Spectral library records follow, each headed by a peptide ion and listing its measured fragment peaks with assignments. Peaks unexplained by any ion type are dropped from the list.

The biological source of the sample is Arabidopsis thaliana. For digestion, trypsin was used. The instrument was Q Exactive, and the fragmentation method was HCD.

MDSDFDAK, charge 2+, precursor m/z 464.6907
> 104.053	0.950 <imm. M>
> 120.081	0.569 <imm. F>
> 129.103	1.000 <y1-H2O>
> 130.086	0.325 <y1-NH3>
> 147.113	0.631 <y1>
> 200.140	0.153 <y2-H2O>
> 201.124	0.135 <y2-NH3>
> 218.151	0.622 <y2>
> 219.078	0.169 <a2>
> 219.152	0.200 <y2+i>
> 247.074	0.183 <b2>
> 300.082	0.125 <internal-DSD-H2O>
> 318.094	0.151 <internal-DSD>
> 333.178	0.230 <y3>
> 378.131	0.118 <internal-DFD>
> 480.248	0.273 <y4>
> 682.304	0.330 <y6>
> 797.332	0.363 <y7>
How sure: confident

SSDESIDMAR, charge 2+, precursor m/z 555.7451
> 102.055	0.164 <imm. E>
> 147.077	0.348 <a2>
> 157.061	0.209 <b2-H2O>
> 158.093	0.034 <y1-NH3>
> 173.129	0.038 <internal-SI-CO>
> 175.072	0.254 <b2>
> 175.119	0.242 <y1>
> 185.056	0.059 <internal-SD-H2O>
> 199.072	0.059 <internal-ES-H2O>
> 201.124	0.035 <internal-SI>
> 203.067	0.096 <internal-SD>
> 217.082	0.155 <internal-ES>
> 229.132	0.055 <y2-NH3>
> 245.077	0.203 <internal-DE>
> 246.156	0.102 <y2>
> 272.088	0.275 <b3-H2O>
> 290.099	0.172 <b3>
> 314.099	0.114 <internal-SDE-H2O>
> 316.150	0.053 <internal-SID>
> 332.109	0.127 <internal-SDE>
> 360.168	0.042 <y3-NH3>
> 377.197	0.464 <y3>
> 401.130	0.063 <b4-H2O>
> 419.141	0.048 <b4>
> 475.199	0.044 <y4-NH3>
> 492.225	0.598 <y4>
> 605.310	0.395 <y5>
> 674.333	0.032 <y6-H2O>
> 692.342	1.000 <y6>
> 803.375	0.137 <y7-H2O>
> 821.385	0.396 <y7>
> 918.408	0.042 <y8-H2O>
> 936.412	0.493 <y8>
> 1023.445	0.038 <y9>
How sure: fairly confident

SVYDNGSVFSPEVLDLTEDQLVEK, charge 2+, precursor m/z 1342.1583
> 136.076	1.000 <imm. Y>
> 159.113	0.640 <a2>
> 187.108	0.475 <b2>
> 227.103	0.397 <internal-PE>
> 229.119	0.196 <internal-EV>
> 241.094	0.381 <internal-NGS-H2O>
> 258.144	0.452 <y2-H2O>
> 259.103	0.220 <internal-NGS>
> 276.156	0.357 <y2>
> 279.098	0.377 <internal-YD>
> 287.098	0.220 <internal-DNG>
> 326.170	0.460 <internal-PEV>
> 350.172	0.195 <b3>
> 357.178	0.225 <internal-DQL>
> 375.226	0.482 <y3>
> 393.139	0.461 <internal-YDN>
> 413.206	0.198 <internal-SPEV>
> 439.253	0.206 <internal-PEVL>
> 447.189	0.195 <b4-H2O>
> 450.162	0.360 <internal-YDNG>
> 465.198	0.288 <b4>
> 488.310	0.330 <y4>
> 554.284	0.441 <internal-PEVLD>
> 562.217	0.235 <b5-NH3>
> 599.341	0.238 <y5-NH3>
> 616.371	0.478 <y5>
> 618.251	0.607 <b6-H2O>
> 636.263	0.468 <b6>
> 705.283	0.413 <b7-H2O>
> 706.277	0.420 <b7-NH3>
> 731.396	0.511 <y6>
> 804.350	0.302 <b8-H2O>
> 860.440	0.309 <y7>
> 961.492	0.405 <y8>
> 1074.567	0.202 <y9>
How sure: confident

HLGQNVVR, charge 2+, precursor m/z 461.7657
> 101.071	0.036 <imm. Q>
> 110.072	0.979 <imm. H>
> 175.120	0.299 <y1>
> 186.088	0.035 <internal-GQ>
> 223.156	0.649 <a2>
> 251.151	0.382 <b2>
> 257.161	0.036 <y2-NH3>
> 290.161	0.042 <b3-H2O>
> 300.130	0.060 <internal-GQN>
> 399.199	0.062 <internal-GQNV>
> 453.253	0.048 <p-NH3²⁺>
> 470.278	0.043 <y4-NH3>
> 615.362	0.048 <y5>
> 655.353	0.046 <y6-NH3>
> 672.381	1.000 <y6>
> 785.466	0.551 <y7>
How sure: fairly confident